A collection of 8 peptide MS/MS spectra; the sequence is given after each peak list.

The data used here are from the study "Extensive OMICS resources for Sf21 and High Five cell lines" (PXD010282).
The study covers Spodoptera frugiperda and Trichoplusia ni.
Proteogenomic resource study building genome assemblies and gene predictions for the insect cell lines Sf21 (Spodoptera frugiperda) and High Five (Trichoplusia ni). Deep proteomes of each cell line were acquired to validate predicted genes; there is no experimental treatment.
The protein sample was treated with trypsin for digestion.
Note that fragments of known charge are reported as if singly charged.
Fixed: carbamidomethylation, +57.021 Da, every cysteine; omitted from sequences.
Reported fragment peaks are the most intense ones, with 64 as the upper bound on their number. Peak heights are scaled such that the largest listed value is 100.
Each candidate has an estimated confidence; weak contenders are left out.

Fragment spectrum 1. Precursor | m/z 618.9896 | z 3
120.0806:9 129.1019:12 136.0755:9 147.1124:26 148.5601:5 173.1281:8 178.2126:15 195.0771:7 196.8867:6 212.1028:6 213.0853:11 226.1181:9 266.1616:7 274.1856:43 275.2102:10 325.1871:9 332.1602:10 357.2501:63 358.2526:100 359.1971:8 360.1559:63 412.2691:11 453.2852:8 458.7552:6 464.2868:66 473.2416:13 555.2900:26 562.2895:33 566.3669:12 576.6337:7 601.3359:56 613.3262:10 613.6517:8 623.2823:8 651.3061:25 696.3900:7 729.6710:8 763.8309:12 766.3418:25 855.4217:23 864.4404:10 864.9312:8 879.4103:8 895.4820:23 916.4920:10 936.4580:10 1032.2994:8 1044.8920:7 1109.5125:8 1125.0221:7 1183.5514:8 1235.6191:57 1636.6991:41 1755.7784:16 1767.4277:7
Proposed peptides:
* KPQVIEEDDEFLHKK, fairly confident, 90%
Mods: none; Error: -2.9 ppm; Share of listed intensity explained: 14%; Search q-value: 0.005
Fragment annotation:
147.11 y1 +K
275.21 y2 +K
412.27 y3 +H
916.49 y7
458.76 y7++
453.29 b4
566.37 b5 +I
1183.55 b10
129.10 y1-H2O
855.42 y14-NH3++
613.33 p-NH3+++
120.08 imm(F)

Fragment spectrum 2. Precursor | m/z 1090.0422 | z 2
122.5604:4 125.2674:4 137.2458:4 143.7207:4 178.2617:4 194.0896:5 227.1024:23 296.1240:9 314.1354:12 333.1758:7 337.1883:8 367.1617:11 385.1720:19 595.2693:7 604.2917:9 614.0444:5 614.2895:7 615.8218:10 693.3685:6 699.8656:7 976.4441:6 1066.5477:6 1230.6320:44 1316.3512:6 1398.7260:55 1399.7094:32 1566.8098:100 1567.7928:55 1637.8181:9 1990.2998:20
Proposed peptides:
* VEPESAPAPAPETSLVEAAADK, fairly confident, 90%
Mods: none; Error: +0.3 ppm; Share of listed intensity explained: 64%; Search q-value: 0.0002
Fragment annotation:
333.18 y3 +ADK
604.29 y6 +EAA
1230.63 y12
615.82 y12++
1398.73 y14 +PA
699.87 y14++
1566.81 y16 +PA
1637.82 y17 +A
595.27 b6-H2O
227.10 internal EP
296.12 internal PES-H2O
314.14 internal PES
337.19 internal APAP
385.17 internal PESA

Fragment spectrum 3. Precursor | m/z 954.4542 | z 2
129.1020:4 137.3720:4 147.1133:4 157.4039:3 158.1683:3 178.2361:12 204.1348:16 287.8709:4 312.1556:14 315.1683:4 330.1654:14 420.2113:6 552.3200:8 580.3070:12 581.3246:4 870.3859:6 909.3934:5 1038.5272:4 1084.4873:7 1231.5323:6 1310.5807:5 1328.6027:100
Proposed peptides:
* ETVLHPFVDTYGESEGK, confident, 99%
Mods: none; Error: -0.5 ppm; Share of listed intensity explained: 82%; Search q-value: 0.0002
Fragment annotation:
147.11 y1 +K
204.13 y2 +G
420.21 y4 +SE
870.39 y8
1084.49 y10 +VD
1231.53 y11 +F
1328.60 y12 +P
330.17 b3 +ETV
580.31 b5 +LH
1038.53 b9
129.10 y1-H2O
315.17 y3-H2O
1310.58 y12-H2O
312.16 b3-H2O

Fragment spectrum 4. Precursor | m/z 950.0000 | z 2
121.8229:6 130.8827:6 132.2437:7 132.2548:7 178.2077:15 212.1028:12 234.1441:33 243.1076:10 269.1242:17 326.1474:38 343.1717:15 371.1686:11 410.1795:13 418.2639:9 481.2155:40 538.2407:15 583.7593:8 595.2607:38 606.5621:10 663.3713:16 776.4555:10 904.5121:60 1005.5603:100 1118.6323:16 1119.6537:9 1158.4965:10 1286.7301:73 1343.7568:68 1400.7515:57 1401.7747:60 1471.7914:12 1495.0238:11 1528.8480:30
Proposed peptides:
* GGAGGAGAGGPALTGALSSAALSK, confident, 99%
Mods: none; Error: -0.2 ppm; Share of listed intensity explained: 76%; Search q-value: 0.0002
Fragment annotation:
234.14 y2 +SK
418.26 y4 +AL
663.37 y7 +SSA
776.46 y8 +L
904.51 y10 +GA
1005.56 y11 +T
1118.63 y12 +L
1286.73 y14 +PA
1343.76 y15 +G
1400.75 y16 +G
1471.79 y17 +A
1528.85 y18 +G
243.11 b4
371.17 b6 +GA
410.18 b7-H2O
481.22 b8-H2O
538.24 b9-H2O
595.26 b10-H2O
343.17 a6
212.10 internal GGP

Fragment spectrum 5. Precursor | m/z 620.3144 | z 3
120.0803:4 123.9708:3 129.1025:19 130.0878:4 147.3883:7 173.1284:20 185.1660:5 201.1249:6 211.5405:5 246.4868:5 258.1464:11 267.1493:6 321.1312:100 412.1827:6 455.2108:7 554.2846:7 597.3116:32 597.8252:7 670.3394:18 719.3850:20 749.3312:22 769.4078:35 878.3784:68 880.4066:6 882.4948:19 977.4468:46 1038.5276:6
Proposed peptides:
* SKPEIDVIVEENTEEK, fairly confident, 90%
Mods: none; Error: +0.3 ppm; Share of listed intensity explained: 52%; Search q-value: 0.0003
Fragment annotation:
749.33 y6
878.38 y7 +E
977.45 y8 +V
670.34 b6
769.41 b7 +V
882.49 b8 +I
129.10 y1-H2O
130.09 y1-NH3
258.15 y2-H2O
455.21 internal PEID
554.28 internal PEIDV

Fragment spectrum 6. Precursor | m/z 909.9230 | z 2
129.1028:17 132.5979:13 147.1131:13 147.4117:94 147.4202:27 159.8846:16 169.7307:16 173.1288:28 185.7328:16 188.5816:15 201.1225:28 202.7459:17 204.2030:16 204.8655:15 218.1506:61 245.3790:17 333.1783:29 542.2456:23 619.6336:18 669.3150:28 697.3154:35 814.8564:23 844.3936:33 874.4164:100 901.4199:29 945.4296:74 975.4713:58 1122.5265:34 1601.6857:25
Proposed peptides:
* SLETEHFTPSEEVDAK, fairly confident, 90%
Mods: none; Error: -0.3 ppm; Share of listed intensity explained: 64%; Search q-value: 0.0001
Fragment annotation:
147.11 y1 +K
218.15 y2 +A
333.18 y3 +D
874.42 y8
975.47 y9 +T
1122.53 y10 +F
201.12 b2 +SL
697.32 b6
844.39 b7 +F
945.43 b8 +T
1601.69 b14
129.10 y1-H2O
542.25 b5-H2O
173.13 a2
901.42 p-NH3++

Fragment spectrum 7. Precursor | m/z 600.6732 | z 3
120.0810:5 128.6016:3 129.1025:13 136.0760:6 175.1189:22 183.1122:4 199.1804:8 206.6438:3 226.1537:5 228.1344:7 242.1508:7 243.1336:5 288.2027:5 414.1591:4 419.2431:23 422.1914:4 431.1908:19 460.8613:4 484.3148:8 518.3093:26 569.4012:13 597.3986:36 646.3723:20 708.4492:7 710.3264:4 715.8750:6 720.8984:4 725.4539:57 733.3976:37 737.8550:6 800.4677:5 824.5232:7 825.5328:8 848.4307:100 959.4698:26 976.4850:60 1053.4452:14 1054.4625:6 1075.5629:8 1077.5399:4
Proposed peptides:
* KIELLQVQDSQVMIR, confident, 99%
Mods: none; Error: +0.1 ppm; Share of listed intensity explained: 78%; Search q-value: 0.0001
Fragment annotation:
175.12 y1 +R
288.20 y2 +I
419.24 y3 +M
518.31 y4 +V
646.37 y5 +Q
733.40 y6 +S
848.43 y7 +D
976.49 y8 +Q
1075.56 y9 +V
484.31 b4
597.40 b5 +L
725.45 b6 +Q
824.52 b7 +V
959.47 y8-NH3
569.40 a5
228.13 internal QV
242.15 internal LQ
243.13 internal IE
825.53 b7 13C

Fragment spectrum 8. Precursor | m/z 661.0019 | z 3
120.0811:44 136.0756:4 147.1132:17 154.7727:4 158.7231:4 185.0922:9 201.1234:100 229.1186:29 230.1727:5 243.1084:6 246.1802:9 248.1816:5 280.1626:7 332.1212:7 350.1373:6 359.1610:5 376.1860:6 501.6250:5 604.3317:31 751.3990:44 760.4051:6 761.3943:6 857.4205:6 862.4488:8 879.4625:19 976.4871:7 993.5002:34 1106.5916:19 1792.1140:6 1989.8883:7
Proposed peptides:
* DLFSDPSLLNQFTQEVK, confident, 99%
Mods: none; Error: -0.1 ppm; Share of listed intensity explained: 80%; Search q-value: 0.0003
Fragment annotation:
147.11 y1 +K
246.18 y2 +V
604.33 y5 +TQE
751.40 y6 +F
879.46 y7 +Q
993.50 y8 +N
1106.59 y9 +L
229.12 b2 +DL
376.19 b3 +F
201.12 a2
185.09 internal PS
243.11 internal NQ
350.14 internal FSD
120.08 imm(F)